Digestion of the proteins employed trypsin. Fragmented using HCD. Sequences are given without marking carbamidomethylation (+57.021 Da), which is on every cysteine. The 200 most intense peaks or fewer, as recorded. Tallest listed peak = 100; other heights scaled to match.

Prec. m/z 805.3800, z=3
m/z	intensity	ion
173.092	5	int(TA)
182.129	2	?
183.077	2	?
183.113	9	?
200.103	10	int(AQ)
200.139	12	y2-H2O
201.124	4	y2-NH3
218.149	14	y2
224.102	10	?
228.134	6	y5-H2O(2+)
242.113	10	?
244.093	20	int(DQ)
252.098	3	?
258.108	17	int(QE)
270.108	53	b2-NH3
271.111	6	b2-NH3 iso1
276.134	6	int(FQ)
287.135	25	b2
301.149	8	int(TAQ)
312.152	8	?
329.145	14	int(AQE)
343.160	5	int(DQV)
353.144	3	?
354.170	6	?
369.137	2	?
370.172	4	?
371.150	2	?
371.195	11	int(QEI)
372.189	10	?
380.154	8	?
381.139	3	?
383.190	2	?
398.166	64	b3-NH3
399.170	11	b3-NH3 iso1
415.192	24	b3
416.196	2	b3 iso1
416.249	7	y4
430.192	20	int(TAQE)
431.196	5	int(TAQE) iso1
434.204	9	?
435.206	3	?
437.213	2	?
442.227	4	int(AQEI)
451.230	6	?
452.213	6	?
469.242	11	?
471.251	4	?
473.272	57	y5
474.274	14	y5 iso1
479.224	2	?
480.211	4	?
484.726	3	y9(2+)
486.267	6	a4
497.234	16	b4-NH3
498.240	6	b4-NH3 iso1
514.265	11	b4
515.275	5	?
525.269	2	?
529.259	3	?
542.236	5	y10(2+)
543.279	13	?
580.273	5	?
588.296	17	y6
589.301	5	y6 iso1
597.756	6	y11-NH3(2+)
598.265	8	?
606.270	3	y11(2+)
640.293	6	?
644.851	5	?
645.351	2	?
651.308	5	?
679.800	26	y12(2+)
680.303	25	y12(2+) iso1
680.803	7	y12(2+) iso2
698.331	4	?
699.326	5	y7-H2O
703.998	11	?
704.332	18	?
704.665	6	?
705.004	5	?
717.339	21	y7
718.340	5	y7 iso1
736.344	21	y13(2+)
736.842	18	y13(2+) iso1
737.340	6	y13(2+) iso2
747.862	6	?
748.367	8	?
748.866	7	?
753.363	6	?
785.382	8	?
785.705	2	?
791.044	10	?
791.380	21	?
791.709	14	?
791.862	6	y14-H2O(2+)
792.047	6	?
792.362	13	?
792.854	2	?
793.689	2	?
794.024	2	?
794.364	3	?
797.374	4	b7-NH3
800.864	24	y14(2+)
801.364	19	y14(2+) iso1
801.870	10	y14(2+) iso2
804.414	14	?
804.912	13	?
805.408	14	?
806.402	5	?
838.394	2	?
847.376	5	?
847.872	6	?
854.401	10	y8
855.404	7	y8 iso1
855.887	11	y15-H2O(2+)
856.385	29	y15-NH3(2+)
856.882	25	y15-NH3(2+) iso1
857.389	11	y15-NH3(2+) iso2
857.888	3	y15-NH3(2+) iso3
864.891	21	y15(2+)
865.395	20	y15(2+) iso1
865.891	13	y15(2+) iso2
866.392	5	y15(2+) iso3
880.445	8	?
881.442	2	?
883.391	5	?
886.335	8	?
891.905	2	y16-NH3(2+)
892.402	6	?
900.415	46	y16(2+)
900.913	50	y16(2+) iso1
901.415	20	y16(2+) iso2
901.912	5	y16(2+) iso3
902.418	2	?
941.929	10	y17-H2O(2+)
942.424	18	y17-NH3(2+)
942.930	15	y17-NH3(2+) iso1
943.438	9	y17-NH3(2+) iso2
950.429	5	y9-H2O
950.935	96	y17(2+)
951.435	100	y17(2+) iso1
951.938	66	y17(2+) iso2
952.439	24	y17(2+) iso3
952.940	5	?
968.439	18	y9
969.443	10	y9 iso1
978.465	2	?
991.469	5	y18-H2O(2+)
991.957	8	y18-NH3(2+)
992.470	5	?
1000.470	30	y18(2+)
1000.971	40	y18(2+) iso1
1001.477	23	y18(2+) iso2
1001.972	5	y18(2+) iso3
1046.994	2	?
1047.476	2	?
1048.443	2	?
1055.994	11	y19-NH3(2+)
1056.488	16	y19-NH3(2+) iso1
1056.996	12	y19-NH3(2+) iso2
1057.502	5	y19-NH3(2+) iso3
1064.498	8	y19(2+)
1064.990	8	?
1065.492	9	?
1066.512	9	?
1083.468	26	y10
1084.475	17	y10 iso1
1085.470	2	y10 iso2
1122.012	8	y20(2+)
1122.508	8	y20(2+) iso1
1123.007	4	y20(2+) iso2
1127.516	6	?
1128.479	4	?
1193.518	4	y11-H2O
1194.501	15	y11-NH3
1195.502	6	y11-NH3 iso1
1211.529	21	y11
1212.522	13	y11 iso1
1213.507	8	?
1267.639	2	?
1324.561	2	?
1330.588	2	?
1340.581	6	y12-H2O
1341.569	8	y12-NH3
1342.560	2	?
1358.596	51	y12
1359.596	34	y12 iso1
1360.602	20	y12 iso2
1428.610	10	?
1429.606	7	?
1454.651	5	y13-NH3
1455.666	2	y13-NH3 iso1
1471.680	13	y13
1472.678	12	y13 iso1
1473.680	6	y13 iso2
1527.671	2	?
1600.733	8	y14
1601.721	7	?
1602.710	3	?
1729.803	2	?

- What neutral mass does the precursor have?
  First m/z − 1.00728, then × 3: 2413.118 Da.

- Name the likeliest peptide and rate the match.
  (carb)-KDQVTAQEIFQDNHEDGPTAK
Confidence in the match: 99%

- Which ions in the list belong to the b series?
  b2, b3 and b4.

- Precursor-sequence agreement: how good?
  Expected m/z 805.3788; deviation +1.5 ppm.

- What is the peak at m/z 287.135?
  Identity of m/z 287.135: b2 - the first 2 residues (KD), charge 1+.